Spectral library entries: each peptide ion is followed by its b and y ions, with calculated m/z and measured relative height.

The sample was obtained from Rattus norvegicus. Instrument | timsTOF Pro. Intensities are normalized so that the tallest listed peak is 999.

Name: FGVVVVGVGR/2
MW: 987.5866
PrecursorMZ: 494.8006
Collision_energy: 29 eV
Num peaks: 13
205.0972 134 b2
304.1656 362 b3
331.2088 96 y3
388.2303 301 y4
403.2340 297 b4
487.2987 855 y5
502.3024 184 b5
586.3671 598 y6
601.3708 17 b6
658.3923 113 b7
685.4355 999 y7
784.5040 173 y8
841.5254 288 y9

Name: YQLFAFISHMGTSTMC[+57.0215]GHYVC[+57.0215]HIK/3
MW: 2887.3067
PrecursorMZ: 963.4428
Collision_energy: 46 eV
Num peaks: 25
292.1292 999 b2
397.2558 516 y3
405.2133 516 b3
552.2817 396 b4
557.2864 166 y4
587.2682 658 y9++
623.3188 476 b5
770.3872 301 b6
819.4182 404 y6
825.8629 396 y14++
883.4713 79 b7
891.3831 396 y15++
956.4771 500 y7
959.9126 420 y16++
1003.4286 611 y17++
1013.4985 166 y8
1035.4552 484 b18++
1059.9707 389 y18++
1107.5621 309 b9
1133.5049 650 y19++
1169.0234 666 y20++
1238.6027 278 b10
1242.5576 500 y21++
1246.5364 611 b21++
1299.0996 547 y22++

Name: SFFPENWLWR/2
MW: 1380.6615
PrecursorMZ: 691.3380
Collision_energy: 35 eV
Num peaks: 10
235.1077 601 b2
361.1983 195 y2
382.1761 812 b3
474.2823 999 y3
608.2715 507 b5
660.3616 406 y4
774.4045 164 y5
903.4471 320 y6
1000.4999 554 y7
1147.5684 78 y8

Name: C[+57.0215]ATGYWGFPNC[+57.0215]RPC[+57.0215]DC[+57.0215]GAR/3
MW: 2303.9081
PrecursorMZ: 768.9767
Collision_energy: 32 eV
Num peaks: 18
232.0750 459 b2
333.1227 508 b3
463.2082 568 y4
553.2075 393 b5
576.2288 311 y9++
578.2351 524 y5
681.7766 999 y11++
739.2868 147 b6
755.3109 792 y12++
783.8216 437 y13++
784.3321 229 b13++
796.3083 218 b7
835.3185 475 y7
876.8612 524 y14++
943.3767 371 b8
958.3929 322 y15++
986.9036 235 y16++
1037.4275 644 y17++

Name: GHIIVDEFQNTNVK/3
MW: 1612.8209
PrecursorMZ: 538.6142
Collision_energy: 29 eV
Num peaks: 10
308.1717 460 b3
360.2242 999 y3
421.2558 361 b4
520.3242 758 b5
575.3148 524 y5
635.3511 453 b6
703.3734 545 y6
764.3937 439 b7
850.4418 376 y7
911.4622 177 b8

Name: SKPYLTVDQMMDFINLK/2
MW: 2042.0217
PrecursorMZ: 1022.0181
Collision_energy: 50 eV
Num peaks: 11
374.2398 858 y3
487.3239 640 y4
589.3344 467 b5
634.3923 467 y5
690.3821 521 b6
789.4505 630 b7
880.4597 456 y7
904.4775 999 b8
1032.5360 271 b9
1353.6542 239 y11
1454.7018 141 y12

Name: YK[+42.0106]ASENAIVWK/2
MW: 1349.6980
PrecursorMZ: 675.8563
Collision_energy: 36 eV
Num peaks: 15
333.1921 380 y2
334.1761 868 b2
405.2133 312 b3
432.2605 999 y3
492.2453 449 b4
545.3446 267 y4
621.2878 267 b5
730.4246 409 y6
735.3308 295 b6
806.3679 261 b7
859.4672 210 y7
919.4520 375 b8
946.4993 465 y8
1017.5364 238 y9
1018.5204 517 b9

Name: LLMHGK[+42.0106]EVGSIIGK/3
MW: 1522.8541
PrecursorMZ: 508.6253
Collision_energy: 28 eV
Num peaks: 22
204.1343 999 y2
317.2183 737 y3
361.7045 749 b6++
430.3024 393 y4
486.7899 443 y9++
517.3344 300 y5
552.2963 275 b5
574.3559 524 y6
583.8300 518 y11++
649.3503 768 y12++
673.4243 169 y7
705.8923 593 y13++
722.4018 431 b6
802.4669 406 y8
851.4444 331 b7
950.5128 393 b8
972.5724 275 y9
1007.5342 312 b9
1029.5939 425 y10
1094.5663 293 b10
1166.6528 250 y11
1207.6504 287 b11

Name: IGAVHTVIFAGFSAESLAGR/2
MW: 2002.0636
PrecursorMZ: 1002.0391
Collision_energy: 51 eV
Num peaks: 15
242.1499 935 b3
503.2936 733 y5
632.3362 829 y6
678.3933 351 b7
703.3734 372 y7
790.4053 361 y8
791.4774 723 b8
937.4738 404 y9
938.5458 234 b9
994.4952 361 y10
1009.5829 691 b10
1065.5323 340 y11
1066.6044 563 b11
1212.6007 999 y12
1300.7048 96 b13

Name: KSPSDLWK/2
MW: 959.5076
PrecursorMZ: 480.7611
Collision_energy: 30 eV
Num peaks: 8
333.1921 583 y2
515.2460 999 b5
561.3031 386 y4
628.3301 485 b6
648.3351 682 y5
745.3879 772 y6
814.4094 643 b7
832.4199 841 y7

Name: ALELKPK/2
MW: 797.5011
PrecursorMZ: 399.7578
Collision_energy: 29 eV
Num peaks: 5
244.1656 638 y2
372.2605 461 y3
485.3446 768 y4
614.3872 999 y5
727.4713 461 y6

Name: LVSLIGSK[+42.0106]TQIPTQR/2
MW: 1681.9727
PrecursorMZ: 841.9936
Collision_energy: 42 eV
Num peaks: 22
213.1598 173 b2
300.1918 396 b3
303.1775 105 y2
404.2252 145 y3
413.2758 177 b4
501.2780 999 y4
526.3599 270 b5
583.3813 192 b6
614.3621 310 y5
670.4134 120 b7
742.4206 272 y6
840.5189 152 b8
843.4683 188 y7
941.5666 209 b9
1013.5739 162 y8
1069.6252 116 b10
1100.6058 86 y9
1157.6273 266 y10
1182.7092 93 b11
1270.7114 68 y11
1383.7954 93 y12
1470.8275 200 y13

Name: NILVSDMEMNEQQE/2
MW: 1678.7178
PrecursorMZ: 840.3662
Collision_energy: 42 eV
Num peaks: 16
228.1343 457 b2
276.1190 262 y2
341.2183 999 b3
404.1776 566 y3
440.2867 987 b4
527.3188 408 b5
642.3457 299 b6
647.2631 286 y5
773.3862 658 b7
778.3036 603 y6
902.4288 360 b8
1147.5122 122 b10
1240.4457 122 y10
1276.5548 420 b11
1339.5140 183 y11
1452.5981 262 y12

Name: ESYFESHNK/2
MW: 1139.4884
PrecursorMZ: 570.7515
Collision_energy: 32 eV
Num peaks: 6
398.2146 905 y3
485.2467 928 y4
614.2892 270 y5
761.3577 717 y6
924.4210 893 y7
1011.4531 999 y8